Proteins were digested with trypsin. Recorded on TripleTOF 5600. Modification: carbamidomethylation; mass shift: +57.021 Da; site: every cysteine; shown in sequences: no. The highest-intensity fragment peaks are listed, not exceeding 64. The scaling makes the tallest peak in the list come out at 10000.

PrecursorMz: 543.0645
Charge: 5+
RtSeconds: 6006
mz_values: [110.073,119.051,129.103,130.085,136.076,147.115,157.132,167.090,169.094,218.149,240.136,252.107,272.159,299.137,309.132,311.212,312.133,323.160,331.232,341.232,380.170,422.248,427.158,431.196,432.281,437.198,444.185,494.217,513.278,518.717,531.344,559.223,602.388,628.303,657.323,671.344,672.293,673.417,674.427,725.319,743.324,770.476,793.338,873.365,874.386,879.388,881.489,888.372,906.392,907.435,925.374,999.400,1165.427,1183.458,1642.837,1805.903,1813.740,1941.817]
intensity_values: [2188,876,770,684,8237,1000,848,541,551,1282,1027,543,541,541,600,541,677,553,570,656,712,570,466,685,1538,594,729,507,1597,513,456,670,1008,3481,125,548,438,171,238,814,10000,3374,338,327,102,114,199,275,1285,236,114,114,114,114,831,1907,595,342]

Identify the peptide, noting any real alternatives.
AIRGDDDYYGGHGQGHNQPAAVTLAK (99%)

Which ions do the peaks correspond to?
- b7, 743.324
- imm. Y, 136.076
- b6, 628.303
- y8, 770.476
- imm. H, 110.073
- y18, 1805.903
- b5, 513.278
- y4, 432.281
- b8, 906.392
- y2, 218.149
- int(PAA), 240.136
- y6, 602.388
- y1, 147.115
- a2, 157.132
- y17, 1642.837
- b7-H2O, 725.319
- y1-H2O, 129.103
- int(RGDD), 444.185
- y1-NH3, 130.085
- b3, 341.232
- int(GHN), 309.132
- b17, 1813.740
- y3, 331.232
- int(HN), 252.107
- int(AVT), 272.159
- y5, 531.344
- b18, 1941.817
- b8-H2O, 888.372
- y7, 673.417

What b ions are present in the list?
b3, b5, b6, b7, b8, b17 and b18.

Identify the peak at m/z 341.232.
Ion b3 is the peak at m/z 341.232: the first 3 residues (AIR), charge 1+.